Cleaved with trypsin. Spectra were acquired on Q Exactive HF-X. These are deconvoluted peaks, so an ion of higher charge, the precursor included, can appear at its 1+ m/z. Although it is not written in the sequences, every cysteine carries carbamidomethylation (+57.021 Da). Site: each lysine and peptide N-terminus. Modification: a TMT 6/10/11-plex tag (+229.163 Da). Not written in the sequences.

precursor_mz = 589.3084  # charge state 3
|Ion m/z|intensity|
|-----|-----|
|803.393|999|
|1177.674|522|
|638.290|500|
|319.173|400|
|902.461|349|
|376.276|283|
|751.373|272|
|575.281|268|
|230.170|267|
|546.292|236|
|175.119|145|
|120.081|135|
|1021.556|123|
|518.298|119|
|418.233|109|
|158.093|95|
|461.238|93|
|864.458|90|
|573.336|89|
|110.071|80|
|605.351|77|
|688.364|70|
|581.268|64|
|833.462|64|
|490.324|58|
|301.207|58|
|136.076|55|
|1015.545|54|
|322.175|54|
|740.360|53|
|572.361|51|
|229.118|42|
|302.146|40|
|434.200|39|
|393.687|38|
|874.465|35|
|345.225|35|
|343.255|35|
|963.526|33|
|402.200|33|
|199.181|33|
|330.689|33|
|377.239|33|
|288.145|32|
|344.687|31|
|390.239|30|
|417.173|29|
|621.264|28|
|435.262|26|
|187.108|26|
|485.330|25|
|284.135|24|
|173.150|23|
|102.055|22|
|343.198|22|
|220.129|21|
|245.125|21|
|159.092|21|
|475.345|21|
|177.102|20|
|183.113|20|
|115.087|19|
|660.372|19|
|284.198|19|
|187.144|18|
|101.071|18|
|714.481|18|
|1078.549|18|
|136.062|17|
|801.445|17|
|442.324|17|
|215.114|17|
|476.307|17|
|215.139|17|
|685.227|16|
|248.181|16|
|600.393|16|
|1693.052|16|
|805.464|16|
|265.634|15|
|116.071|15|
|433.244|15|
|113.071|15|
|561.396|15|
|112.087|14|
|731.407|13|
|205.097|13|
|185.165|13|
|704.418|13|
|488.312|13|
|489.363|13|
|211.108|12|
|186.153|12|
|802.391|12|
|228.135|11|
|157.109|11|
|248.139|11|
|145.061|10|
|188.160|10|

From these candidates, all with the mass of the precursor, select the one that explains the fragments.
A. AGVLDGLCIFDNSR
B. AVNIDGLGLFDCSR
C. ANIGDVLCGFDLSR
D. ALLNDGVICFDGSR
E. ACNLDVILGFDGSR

Option: E; peptide: ACNLDVILGFDGSR. Tally of matched b and y ions: 5 for A, 2 for B, 3 for C, 5 for D and 16 for E.

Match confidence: 0.99
What each peak is: y1 at 175.12, y3 at 319.17, y4 at 434.20, y5 at 581.27, y6 at 638.29, y7 at 751.37, y8 at 864.46, y9 at 963.53, y10 at 1078.55, b1 at 301.21, b2 at 461.24, b3 at 575.28, b4 at 688.36, b5 at 803.39, b6 at 902.46, b7 at 1015.55, y1-H2O at 157.11, y1-NH3 at 158.09, y2-NH3 at 245.13, y3-NH3 at 302.15, y4-NH3 at 417.17, y6-NH3 at 621.26, a2 at 433.24, a4 at 660.37, a6 at 874.47, internal GS at 145.06, internal GF-CO at 177.10, internal GF at 205.10, internal NL at 228.14, internal LD at 229.12, internal ILG at 284.20, R-NH3 immonium at 112.09, F immonium at 120.08, tag ion at 230.17